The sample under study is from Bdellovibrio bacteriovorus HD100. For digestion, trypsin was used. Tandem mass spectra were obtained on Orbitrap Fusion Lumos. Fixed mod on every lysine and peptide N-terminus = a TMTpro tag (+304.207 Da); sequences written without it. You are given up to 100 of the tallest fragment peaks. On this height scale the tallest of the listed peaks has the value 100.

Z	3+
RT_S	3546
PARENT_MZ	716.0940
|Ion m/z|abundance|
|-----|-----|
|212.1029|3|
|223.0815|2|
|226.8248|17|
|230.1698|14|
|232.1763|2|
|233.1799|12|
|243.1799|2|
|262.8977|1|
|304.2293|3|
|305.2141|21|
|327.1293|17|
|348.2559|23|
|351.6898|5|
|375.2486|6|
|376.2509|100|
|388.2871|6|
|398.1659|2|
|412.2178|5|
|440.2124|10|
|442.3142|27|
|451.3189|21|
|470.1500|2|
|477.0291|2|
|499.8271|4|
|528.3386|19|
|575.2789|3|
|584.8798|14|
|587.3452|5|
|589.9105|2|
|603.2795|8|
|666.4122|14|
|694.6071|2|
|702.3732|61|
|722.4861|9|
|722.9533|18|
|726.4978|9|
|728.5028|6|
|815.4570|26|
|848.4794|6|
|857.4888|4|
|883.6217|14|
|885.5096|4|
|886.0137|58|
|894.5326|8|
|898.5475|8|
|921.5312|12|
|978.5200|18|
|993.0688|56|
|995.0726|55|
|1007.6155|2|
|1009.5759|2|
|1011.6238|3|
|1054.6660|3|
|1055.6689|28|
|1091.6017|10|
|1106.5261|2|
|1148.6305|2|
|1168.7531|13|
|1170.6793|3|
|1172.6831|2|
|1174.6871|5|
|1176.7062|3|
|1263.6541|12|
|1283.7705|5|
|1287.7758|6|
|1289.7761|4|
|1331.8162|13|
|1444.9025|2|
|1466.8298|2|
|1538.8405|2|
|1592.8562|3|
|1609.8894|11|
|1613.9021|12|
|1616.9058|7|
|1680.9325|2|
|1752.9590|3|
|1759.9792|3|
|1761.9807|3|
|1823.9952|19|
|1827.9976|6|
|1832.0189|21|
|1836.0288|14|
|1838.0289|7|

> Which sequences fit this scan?
APNDIYIGDKK (secure)

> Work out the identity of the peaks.
b1 376.2509
b4 702.3732
y10++ 886.0137
y4 1055.6689
y2++ 442.3142
b5 815.4570
a1 348.2559
y1 451.3189
intact tag 305.2141
y4++ 528.3386
b6 978.5200
y7++ 722.9533
int. PND 327.1293
y6++ 666.4122
y5++ 584.8798
y2 883.6217
y6 1331.8162
y5 1168.7531
b9 1263.6541
b7 1091.6017
int. PNDI 440.2124
int. PNDIY 603.2795
b10++ 848.4794
b3 587.3452
y3++ 499.8271
int. PN 212.1029
y7 1444.9025
b8 1148.6305

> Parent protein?
Biotin--synthetase (birA, Q6MJL2), residues 123 to 133.

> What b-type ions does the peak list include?
b1, b3, b4, b5, b6, b7, b8, b9 and b10.

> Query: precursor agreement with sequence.
The computed m/z is 716.0945; the error is therefore -0.6 ppm.